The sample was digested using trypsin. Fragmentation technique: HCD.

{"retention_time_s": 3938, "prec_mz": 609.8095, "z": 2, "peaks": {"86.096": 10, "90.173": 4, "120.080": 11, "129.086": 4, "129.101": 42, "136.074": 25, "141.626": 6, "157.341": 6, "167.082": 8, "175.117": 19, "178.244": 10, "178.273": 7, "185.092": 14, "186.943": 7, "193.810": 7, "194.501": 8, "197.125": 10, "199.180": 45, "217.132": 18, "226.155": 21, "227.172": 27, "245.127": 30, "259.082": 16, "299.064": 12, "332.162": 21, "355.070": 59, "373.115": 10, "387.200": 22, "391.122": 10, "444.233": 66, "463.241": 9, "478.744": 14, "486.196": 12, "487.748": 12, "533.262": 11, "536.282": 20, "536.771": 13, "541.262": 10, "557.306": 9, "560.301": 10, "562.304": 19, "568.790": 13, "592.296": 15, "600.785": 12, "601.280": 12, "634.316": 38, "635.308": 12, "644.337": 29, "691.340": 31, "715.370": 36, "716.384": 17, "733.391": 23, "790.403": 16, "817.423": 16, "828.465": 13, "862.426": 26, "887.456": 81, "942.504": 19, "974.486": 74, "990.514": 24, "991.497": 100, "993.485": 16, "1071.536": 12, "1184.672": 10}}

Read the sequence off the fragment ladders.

Precursor m/z = 609.8095, charge = 2+, neutral mass = 1217.604 Da.

y ladder, read from the C-terminal end, beginning with water plus a proton (19.018):
y1 175.117: +156.099 = R
y ion 562.304: +387.187 = a gap, left open
y ion 691.340: +129.036 = E
y ion 790.403: +99.063 = V
y ion 887.456: +97.053 = P
y ion 974.486: +87.030 = S
y ion 1071.536: +97.050 = P
Gap from the last y ion to MH+: 147.08 = F

b ions: N-terminus first, starting mass one proton (1.007):
b2 245.127: +244.120 = a gap that may be F + P, or L/I + M (this step gives no order)
b3 332.162: +87.035 = S

That gives FPSPVE<387.187>R; these steps do not settle the rest.

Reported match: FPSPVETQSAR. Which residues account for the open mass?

Gap 387.187 -> TQSA (387.175)
Peptide mass: 1217.604 Da (calculated).

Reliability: firm, 99%
Fragment matches: imm F (120.080), y1 (175.117), a2 (217.132), b2 (245.127), b3 (332.162), y7-NH3++ (387.200), y8++ (444.233), y9-H2O++ (478.744), y9++ (487.748), y10++ (536.282), y5 (562.304), y6 (691.340), y7 (790.403), y8 (887.456), y9 (974.486), y10 (1071.536)